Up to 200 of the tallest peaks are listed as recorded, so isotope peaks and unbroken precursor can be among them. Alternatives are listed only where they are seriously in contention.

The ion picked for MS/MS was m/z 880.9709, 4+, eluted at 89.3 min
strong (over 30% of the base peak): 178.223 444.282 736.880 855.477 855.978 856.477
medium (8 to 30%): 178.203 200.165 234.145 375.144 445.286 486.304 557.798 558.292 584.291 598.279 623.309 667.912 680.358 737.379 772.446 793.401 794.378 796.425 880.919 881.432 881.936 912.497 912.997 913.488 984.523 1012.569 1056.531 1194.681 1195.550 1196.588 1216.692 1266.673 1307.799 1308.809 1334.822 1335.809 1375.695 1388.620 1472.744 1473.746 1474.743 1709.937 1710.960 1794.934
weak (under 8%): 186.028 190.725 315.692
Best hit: EPLPPIQQHIWNMLNPPAEVTTK[GG]SQIPLSK
Posterior probability: 60%
Lower-ranked matches: something else (prob. 40%)
Explained peaks: 234.145 is y2 | 444.282 is y4 | 445.286 is y4 M+1 | 772.446 is y7 | 855.477 is y15 2+ | 855.978 is y15 2+ M+1 | 856.477 is y15 2+ M+2 | 912.497 is y16 2+ | 912.997 is y16 2+ M+1 | 1216.692 is y10 | 1709.937 is y15

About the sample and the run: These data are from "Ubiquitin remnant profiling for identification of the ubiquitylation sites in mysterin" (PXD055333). Material from Homo sapiens was analysed. Sample conditions: strain: HEK293T; material: cells; genotype: mysterin RING finger and ATPase mutant (H4014N/K2426A/K2775A) overexpression; extract: K-ε-GG ubiquitin remnant peptide enrichment. The enzyme used for digestion was trypsin. Instrument: Orbitrap Fusion Lumos, HCD.